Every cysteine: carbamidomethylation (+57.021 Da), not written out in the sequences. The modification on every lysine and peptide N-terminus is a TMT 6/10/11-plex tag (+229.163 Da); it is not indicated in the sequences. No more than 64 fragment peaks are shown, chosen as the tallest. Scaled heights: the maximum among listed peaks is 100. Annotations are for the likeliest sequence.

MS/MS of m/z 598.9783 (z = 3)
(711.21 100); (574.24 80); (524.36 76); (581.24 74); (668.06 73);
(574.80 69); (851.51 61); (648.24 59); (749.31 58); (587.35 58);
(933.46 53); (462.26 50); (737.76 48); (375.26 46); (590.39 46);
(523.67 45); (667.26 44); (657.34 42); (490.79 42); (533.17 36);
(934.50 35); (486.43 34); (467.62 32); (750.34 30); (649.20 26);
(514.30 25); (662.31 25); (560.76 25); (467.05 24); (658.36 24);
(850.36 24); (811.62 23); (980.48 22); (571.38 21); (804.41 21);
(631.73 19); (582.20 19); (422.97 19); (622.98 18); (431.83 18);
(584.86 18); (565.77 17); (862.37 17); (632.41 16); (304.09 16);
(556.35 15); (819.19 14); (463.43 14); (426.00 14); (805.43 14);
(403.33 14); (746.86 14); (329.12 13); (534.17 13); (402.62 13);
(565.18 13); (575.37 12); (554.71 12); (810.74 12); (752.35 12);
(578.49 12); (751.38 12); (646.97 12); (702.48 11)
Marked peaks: 304.09 y2, 462.26 y4, 533.17 y5, 648.24 y6, 749.31 y7, 862.37 y8, 431.83 y8(2+), 657.34 b4, 804.41 b5, 933.46 b6, 523.67 b7(2+), 574.24 b8(2+), 631.73 b9(2+), 667.26 b10(2+), 711.21 b11(2+), 746.86 b12(2+), 622.98 b9-H2O(2+), 375.26 y3 or y7(2+), 463.43 y4 13C, 534.17 y5 13C, 649.20 y6 13C, 658.36 b4 13C, 750.34 y7 13C, 805.43 b5 13C, 934.50 b6 13C
Possible identities:
1) VEQAFELTDASAER: secure
Modified residues: only the fixed ones; Chemical formula: C74[13C]4H124N19[15N]O28; Calculated monoisotopic mass: 1793.8998 Da; Precursor mass error: +7.4 ppm; Intensity explained: 45%; Bonds covered: 9 of 13; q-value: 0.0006; Protein match: Aconitate hydratase B (acnB, P36683); Observed mass: 1793.913 Da; Residues the ladder does not order: V1-A4, E13-R14

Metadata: This sample is of Escherichia coli origin. The sample: strain: DH5-alpha; material: cell lysate digest; medium: LB broth. For digestion, trypsin was used. Spectra were recorded on Orbitrap Fusion using CID fragmentation. The fragment scans are low resolution (about ±0.5 m/z).